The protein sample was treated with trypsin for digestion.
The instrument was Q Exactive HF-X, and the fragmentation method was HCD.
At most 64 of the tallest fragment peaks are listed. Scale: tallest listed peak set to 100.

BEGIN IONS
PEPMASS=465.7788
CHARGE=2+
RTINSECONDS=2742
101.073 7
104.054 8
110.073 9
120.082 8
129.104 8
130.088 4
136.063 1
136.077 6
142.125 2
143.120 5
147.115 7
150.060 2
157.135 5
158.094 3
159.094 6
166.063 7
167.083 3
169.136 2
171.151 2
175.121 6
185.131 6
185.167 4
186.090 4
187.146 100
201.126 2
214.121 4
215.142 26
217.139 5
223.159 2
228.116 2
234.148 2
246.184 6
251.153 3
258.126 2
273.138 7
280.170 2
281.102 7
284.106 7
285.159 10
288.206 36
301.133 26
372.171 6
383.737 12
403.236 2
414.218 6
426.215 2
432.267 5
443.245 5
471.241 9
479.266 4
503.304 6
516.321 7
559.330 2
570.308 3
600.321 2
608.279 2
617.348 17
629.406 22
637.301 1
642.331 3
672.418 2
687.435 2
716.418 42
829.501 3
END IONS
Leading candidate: TLVNAWVK
Match confidence: very strong, 99%
Modifications: none
Elemental formula: C44H71N11O11
Mass error: +10.3 ppm
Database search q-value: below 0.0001
Peak identities: [(147.115, "y1"), (246.184, "y2"), (432.267, "y3"), (503.304, "y4"), (617.348, "y5"), (716.418, "y6"), (829.501, "y7"), (215.142, "b2"), (129.104, "y1-H2O"), (130.088, "y1-NH3"), (600.321, "y5-NH3"), (187.146, "a2"), (158.094, "int NA-CO"), (186.090, "int NA"), (214.121, "int VN"), (258.126, "int AW"), (285.159, "int VNA"), (372.171, "int NAW"), (471.241, "int VNAW"), (159.094, "imm W")]